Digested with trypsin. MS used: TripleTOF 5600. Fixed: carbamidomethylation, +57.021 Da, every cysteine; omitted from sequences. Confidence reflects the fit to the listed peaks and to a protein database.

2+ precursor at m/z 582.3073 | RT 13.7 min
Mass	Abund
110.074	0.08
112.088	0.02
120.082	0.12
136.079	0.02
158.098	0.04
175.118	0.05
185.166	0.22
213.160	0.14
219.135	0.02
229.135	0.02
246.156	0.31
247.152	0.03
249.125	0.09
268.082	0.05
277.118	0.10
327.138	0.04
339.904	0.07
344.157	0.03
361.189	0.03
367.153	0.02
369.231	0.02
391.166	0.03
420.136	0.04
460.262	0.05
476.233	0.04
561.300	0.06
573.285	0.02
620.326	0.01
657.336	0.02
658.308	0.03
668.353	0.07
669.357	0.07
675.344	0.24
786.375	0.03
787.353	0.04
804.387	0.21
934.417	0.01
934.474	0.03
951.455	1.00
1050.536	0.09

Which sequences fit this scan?
#1 IVFENTVDAR (prob. 0.99)

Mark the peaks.
immonium R-NH3 (112.088), immonium F (120.082), y1 (175.118), a2 (185.166), b2 (213.160), y2 (246.156), int(FE-CO) (249.125), int(FE) (277.118), y3-NH3 (344.157), y3 (361.189), y8++ (476.233), y5 (561.300), y6-H2O (657.336), y6-NH3 (658.308), y6 (675.344), y7-H2O (786.375), y7-NH3 (787.353), y7 (804.387), y8-NH3 (934.417), y8 (951.455), y9 (1050.536)

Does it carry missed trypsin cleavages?
No, none.